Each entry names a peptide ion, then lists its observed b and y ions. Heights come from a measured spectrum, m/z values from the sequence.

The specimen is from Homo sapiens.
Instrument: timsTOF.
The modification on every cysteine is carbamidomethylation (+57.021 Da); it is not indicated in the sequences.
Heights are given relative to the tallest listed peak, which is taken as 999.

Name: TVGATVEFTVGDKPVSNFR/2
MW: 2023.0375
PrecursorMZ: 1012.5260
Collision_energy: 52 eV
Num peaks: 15
329.182 713 b4
430.230 604 b5
523.262 387 y4
529.298 449 b6
719.383 465 y6
805.409 287 b8
847.478 364 y7
962.505 178 y8
1005.525 418 b10
1019.527 681 y9
1062.547 248 b11
1118.595 999 y10
1219.643 372 y11
1366.711 201 y12
1495.754 170 y13

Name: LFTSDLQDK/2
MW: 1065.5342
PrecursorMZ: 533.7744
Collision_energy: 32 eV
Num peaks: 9
261.160 335 b2
390.198 351 y3
449.239 335 b4
503.282 746 y4
564.266 346 b5
618.309 346 y5
705.341 258 y6
806.389 999 y7
953.457 434 y8

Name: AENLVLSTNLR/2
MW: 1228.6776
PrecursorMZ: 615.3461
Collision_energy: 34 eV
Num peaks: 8
315.130 454 b3
428.214 726 b4
503.294 719 y4
527.282 776 b5
590.326 627 y5
703.410 999 y6
802.478 768 y7
915.562 595 y8

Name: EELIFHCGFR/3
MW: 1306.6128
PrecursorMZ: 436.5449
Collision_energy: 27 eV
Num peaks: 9
259.092 911 b2
338.653 999 y5^2
372.177 823 b3
379.209 654 y3
468.729 676 y7^2
539.240 808 y4
676.298 397 y5
823.367 250 y6
936.451 272 y7

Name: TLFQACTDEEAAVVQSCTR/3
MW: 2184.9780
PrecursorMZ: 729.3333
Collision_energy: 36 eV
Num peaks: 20
326.148 518 y5^2
375.682 666 y6^2
425.216 432 y7^2
436.197 278 y3
490.266 413 b4
523.229 592 y4
561.303 740 b5
651.288 752 y5
733.333 123 y13^2
750.356 777 y6
822.381 234 b7
849.425 999 y7
920.462 333 y8
937.408 222 b8
991.499 345 y9
1066.451 55 b9
1120.542 204 y10
1195.494 444 b10
1266.531 351 b11
1364.611 395 y12

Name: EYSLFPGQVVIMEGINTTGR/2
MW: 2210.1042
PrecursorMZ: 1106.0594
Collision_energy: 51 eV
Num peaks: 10
380.145 999 b3
640.298 789 b5
794.372 175 b7
847.427 648 y8
922.430 719 b8
978.467 158 y9
1021.499 981 b9
1091.551 438 y10
1474.768 579 y14
1571.821 579 y15